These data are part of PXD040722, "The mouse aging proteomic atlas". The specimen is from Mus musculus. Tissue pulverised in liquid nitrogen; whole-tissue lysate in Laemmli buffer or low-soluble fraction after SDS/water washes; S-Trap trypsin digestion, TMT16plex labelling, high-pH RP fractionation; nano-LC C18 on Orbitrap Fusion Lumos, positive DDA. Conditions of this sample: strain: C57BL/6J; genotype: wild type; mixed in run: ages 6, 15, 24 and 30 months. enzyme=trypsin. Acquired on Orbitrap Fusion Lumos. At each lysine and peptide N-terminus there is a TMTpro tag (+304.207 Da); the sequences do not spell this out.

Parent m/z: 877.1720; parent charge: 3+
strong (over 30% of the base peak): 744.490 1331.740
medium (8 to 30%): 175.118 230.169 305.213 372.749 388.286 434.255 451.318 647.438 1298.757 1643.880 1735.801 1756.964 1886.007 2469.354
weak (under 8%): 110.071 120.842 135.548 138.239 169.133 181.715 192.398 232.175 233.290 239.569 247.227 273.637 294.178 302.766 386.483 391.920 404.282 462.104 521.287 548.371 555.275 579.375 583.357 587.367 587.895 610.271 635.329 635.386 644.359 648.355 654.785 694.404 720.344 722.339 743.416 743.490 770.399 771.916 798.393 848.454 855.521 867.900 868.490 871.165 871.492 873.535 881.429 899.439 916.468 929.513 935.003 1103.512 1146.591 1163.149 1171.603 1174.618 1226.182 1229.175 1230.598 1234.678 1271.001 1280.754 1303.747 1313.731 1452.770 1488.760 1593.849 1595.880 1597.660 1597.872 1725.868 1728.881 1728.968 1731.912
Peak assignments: 451.318 is y1 +K | 647.438 is y3 +PV | 744.490 is y4 +P | 372.749 is y4^2 | 873.535 is y5 +E | 1298.757 is y10 | 434.255 is b1 +E | 521.287 is b2 +S | 635.329 is b3 +N | 798.393 is b4 +Y | 899.439 is b5 +T | 1331.740 is b6 +K | 743.416 is b8^2 +PG | 771.916 is b9^2 +G | 1643.880 is b10 +T | 1756.964 is b11 +L | 1886.007 is b12 +E | 855.521 is y5-H2O | 1280.754 is y10-H2O | 881.429 is b5-H2O | 1313.731 is b6-H2O | 770.399 is a4 | 1303.747 is a6 | 1728.968 is a11 | 871.165 is parent-H2O^3 | 871.492 is parent-NH3^3 | 294.178 is int. PPV | 555.275 is int. PGGTLE | 305.213 is intact tag
Interpretation: ESNYTKPGGTLEPPVK, probability 99%
Formula: C100[13C]21H196N22[15N]6O35
Mass error: -0.1 ppm
Intensity explained: 62%
Bond coverage: 13 of 15
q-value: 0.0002
Measured neutral mass: 2628.494 Da
Order not shown by the fragments: P7-G8, P14-V15